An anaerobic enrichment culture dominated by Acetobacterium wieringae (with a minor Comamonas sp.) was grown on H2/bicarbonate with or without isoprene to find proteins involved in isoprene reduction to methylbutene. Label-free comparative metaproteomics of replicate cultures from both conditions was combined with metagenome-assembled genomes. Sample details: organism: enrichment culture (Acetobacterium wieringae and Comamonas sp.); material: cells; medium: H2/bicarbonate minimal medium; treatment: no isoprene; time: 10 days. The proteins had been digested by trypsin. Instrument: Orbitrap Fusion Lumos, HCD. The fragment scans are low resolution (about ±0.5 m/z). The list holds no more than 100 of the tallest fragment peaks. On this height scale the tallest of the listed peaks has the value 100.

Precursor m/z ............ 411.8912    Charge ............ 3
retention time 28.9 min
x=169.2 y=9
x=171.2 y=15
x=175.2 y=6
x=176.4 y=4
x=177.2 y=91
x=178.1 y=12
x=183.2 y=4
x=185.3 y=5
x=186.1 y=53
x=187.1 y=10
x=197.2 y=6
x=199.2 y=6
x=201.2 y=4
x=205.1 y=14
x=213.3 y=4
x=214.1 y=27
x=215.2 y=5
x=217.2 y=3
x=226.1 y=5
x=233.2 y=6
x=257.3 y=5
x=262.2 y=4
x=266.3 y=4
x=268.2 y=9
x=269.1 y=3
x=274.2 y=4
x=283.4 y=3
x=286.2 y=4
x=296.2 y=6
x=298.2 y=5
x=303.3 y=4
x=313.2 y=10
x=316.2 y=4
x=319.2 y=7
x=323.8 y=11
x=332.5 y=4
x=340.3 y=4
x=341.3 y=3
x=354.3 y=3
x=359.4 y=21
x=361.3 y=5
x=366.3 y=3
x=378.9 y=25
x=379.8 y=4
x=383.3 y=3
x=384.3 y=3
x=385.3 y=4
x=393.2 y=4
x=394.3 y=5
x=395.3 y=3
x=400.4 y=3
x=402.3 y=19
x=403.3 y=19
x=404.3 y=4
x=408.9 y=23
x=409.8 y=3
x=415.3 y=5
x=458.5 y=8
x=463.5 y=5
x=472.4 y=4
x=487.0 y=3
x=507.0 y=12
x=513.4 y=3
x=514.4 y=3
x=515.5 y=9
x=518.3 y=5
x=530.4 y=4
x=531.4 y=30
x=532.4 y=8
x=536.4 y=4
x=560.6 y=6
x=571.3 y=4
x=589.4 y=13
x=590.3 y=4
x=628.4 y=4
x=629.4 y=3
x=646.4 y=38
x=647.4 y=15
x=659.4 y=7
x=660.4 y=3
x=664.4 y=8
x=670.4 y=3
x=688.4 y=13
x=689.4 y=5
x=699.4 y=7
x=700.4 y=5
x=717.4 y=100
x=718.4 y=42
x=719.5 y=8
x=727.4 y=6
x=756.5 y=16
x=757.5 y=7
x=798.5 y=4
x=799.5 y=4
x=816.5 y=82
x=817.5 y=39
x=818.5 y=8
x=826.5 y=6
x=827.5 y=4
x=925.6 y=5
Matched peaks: 303.3 y2 +RK | 402.3 y3 +V | 531.4 y4 +E | 646.4 y5 +D | 323.8 y5++ | 717.4 y6 +A | 359.4 y6++ | 816.5 y7 +V | 408.9 y7++ | 515.5 y9++ +NV | 205.1 b2 +GF | 319.2 b3 +N | 177.2 a2 | 532.4 y4 M+1 | 647.4 y5 M+1 | 718.4 y6 M+1 | 817.5 y7 M+1
Peptide: GFNVVADEVRK (confident)
Elemental formula: C54H88N16O17; Bonds covered: 8 of 10; Measured neutral mass: 1232.652 Da; Order not shown by the fragments: G1-F2, R10-K11